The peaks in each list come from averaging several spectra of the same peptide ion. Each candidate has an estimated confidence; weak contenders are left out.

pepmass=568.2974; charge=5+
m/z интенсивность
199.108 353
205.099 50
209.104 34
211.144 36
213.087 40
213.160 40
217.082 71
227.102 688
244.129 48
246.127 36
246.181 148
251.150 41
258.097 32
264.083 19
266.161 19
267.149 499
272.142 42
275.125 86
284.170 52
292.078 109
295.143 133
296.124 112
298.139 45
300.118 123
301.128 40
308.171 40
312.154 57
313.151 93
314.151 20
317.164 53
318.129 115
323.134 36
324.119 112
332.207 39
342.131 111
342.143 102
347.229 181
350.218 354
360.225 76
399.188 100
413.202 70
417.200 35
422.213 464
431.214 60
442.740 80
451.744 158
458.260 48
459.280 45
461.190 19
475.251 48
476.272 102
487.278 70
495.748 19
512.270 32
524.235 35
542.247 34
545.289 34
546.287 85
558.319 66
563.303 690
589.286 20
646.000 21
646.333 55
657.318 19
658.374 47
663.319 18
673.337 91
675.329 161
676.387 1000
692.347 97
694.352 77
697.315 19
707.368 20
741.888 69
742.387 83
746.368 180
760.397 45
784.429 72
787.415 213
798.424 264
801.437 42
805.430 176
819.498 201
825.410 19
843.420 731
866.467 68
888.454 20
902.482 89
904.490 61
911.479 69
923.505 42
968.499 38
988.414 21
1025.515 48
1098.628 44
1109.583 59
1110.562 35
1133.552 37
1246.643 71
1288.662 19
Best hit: VLHHADKPNLYHGLPENPEISETVK
Confidence in the match: secure
Modifications: none
Chemical formula: C127H197N35O39
Theoretical neutral mass: 2836.4508 Da
Intensity explained: 43%
Fragment annotation:
246.181,y2
347.229,y3
476.272,y4
563.303,y5
676.387,y6
805.430,y7
902.482,y8
451.744,y8^2
213.160,b2
350.218,b3
487.278,b4
558.319,b5
673.337,b6
801.437,b7
741.888,b13^2
798.424,b14^2
911.479,b16^2
968.499,b17^2
646.000,b17^3
458.260,y4-H2O
545.289,y5-H2O
658.374,y6-H2O
787.415,y7-H2O
442.740,y8-H2O^2
332.207,b3-H2O
459.280,a4
300.118,int(SET-H2O)
308.171,int(HGL)
318.129,int(SET)
417.200,int(SETV)
431.214,int(ISET)
461.190,int(HHAD)
657.318,int(PEISET)
301.128,int(SET-H2O) M+1
742.387,b13^2 M+1

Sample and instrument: Biological source: Escherichia coli. Method used for fragmentation: HCD.